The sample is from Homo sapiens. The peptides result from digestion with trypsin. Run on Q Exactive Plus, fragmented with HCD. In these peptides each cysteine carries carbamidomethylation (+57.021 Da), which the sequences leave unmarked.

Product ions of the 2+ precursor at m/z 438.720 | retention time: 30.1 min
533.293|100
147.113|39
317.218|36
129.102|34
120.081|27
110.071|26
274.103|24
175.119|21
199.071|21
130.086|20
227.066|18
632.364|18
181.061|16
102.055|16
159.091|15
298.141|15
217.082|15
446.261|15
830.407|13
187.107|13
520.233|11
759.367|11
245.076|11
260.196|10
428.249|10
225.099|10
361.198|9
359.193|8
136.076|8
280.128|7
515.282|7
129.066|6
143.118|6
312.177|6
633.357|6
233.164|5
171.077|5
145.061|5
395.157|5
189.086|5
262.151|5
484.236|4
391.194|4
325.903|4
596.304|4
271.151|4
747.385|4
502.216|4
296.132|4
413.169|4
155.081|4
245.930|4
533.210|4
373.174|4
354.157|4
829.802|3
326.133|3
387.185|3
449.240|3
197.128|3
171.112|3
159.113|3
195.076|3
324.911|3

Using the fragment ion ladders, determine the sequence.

From precursor m/z 438.720 and charge 2+, the neutral mass comes to 875.425 Da.

y-ion ladder, read starting at the C-terminus, from H2O plus a proton (19.018):
y1 147.113: +128.095 = K
y2 260.196: +113.083 = L/I
y3 317.218: +57.022 = G
y4 446.261: +129.043 = E
y5 533.293: +87.032 = S
y6 632.364: +99.071 = V
y7 747.385: +115.021 = D
Whole peptide (MH+) minus the last y ion: 129.05 = E

The match is EDVSEGLK (calculated mass 875.424 Da). The ladders do not distinguish L from I.

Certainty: very high
Marked peaks: [(533.29, "y5"), (147.11, "y1"), (317.22, "y3"), (129.10, "y1-H2O"), (274.10, "SEG internal"), (130.09, "y1-NH3"), (227.07, "b2-H2O"), (632.36, "y6"), (102.06, "a1"), (217.08, "a2"), (446.26, "y4"), (187.11, "VS internal"), (245.08, "b2"), (260.20, "y2"), (428.25, "y4-H2O"), (515.28, "y5-H2O"), (143.12, "GL-CO internal"), (747.39, "y7"), (413.17, "b4-H2O"), (373.17, "VSEG internal"), (326.13, "b3-H2O"), (387.19, "SEGL internal"), (171.11, "GL internal"), (159.11, "VS-CO internal")]